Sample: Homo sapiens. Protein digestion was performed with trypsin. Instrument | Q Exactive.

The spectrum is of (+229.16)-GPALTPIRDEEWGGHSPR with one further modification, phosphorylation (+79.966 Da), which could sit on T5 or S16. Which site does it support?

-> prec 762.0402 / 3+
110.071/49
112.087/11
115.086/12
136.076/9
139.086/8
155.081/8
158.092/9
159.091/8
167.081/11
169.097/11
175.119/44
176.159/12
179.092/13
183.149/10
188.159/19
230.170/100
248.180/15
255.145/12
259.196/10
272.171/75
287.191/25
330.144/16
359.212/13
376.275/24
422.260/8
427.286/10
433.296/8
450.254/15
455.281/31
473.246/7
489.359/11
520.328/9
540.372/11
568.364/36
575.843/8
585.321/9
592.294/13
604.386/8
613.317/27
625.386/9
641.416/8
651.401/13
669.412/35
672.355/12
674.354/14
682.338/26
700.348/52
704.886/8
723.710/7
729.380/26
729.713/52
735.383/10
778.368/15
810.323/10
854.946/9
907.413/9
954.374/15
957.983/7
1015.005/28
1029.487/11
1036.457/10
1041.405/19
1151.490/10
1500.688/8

For b5 at 669.412, b11++ at 704.886 and b14++ at 854.946, S16 gives a match and placement on T5 gives none. The peptide is (+229.16)-GPALTPIRDEEWGGHS(+79.97)PR, with the modification on S16.

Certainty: 0.99
Peaks accounted for: 230.170 whole tag, 272.171 y2, 729.713 precursor-H3PO4+++ M+1, 110.071 immonium H, 175.119 y1, 568.364 b4, 669.412 b5, 455.281 b3, 729.380 precursor-H3PO4+++, 287.191 b1, 778.368 y7-H3PO4, 592.294 y6-H3PO4, 651.401 b5-H2O, 255.145 y2-NH3, 540.372 a4, 112.087 immonium R-NH3, 169.097 int PA, 259.196 a1, 1151.490 y10-H3PO4, 1036.457 y9-H3PO4, 427.286 a3, 158.092 y1-NH3, 854.946 b14++, 907.413 y8-H3PO4, 641.416 a5, 704.886 b11++, 575.843 b9++, 159.091 immonium W, 957.983 b16-H3PO4++